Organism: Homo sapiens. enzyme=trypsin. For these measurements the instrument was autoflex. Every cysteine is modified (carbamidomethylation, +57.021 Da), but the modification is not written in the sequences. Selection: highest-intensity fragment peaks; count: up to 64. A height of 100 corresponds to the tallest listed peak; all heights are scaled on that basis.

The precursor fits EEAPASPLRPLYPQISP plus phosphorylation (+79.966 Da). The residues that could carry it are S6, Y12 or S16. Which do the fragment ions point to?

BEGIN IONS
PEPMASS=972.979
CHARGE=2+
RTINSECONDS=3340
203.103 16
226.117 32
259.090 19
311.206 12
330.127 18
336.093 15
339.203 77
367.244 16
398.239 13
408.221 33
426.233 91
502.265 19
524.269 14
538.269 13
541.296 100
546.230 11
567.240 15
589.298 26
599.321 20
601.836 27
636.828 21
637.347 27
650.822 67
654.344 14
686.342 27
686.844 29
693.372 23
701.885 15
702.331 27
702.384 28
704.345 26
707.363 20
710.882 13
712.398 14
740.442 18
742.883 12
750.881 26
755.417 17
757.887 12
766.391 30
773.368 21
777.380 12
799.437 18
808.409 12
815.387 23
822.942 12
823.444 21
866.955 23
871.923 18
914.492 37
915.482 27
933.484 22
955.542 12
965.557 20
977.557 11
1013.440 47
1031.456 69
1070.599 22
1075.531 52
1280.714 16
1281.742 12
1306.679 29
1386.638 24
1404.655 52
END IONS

Site = S6; peptide = EEAPAS[Phospho]PLRPLYPQISP. Evidence: y6 at 704.345, y8 at 914.492 and b9 at 1031.456. Fits S6. Does not fit Y12. A fit to y5 at 541.296, b9 at 1031.456 and b12 at 1404.655 is obtained with S6 and not with S16.

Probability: 99%
Labelled peaks: {"y2": 203.103, "internal PQ": 226.117, "b2": 259.090, "b3": 330.127, "internal PAS[Phospho]": 336.093, "internal PQI": 339.203, "internal PLR": 367.244, "y4-H2O": 426.233, "internal LYPQ": 502.265, "y5-NH3": 524.269, "y5": 541.296, "internal PAS[Phospho]PL": 546.230, "b6-H3PO4": 567.240, "y6-H2O": 686.342, "internal PAS[Phospho]PLR": 702.331, "y6": 704.345, "internal PLYPQI": 712.398, "internal PLRPLY": 740.442, "y13-H2O²⁺": 750.881, "b14-H3PO4²⁺": 766.391, "b8-H3PO4": 777.380, "y7-H2O": 799.437, "y14²⁺": 808.409, "b14²⁺": 815.387, "b15-H3PO4²⁺": 822.942, "b15-H3PO4²⁺ M+1": 823.444, "b15²⁺": 871.923, "y8": 914.492, "b9-H3PO4": 933.484, "b9-H2O": 1013.440, "b9": 1031.456, "y9": 1070.599, "y11": 1280.714, "b12-H3PO4": 1306.679, "b12-H2O": 1386.638, "b12": 1404.655}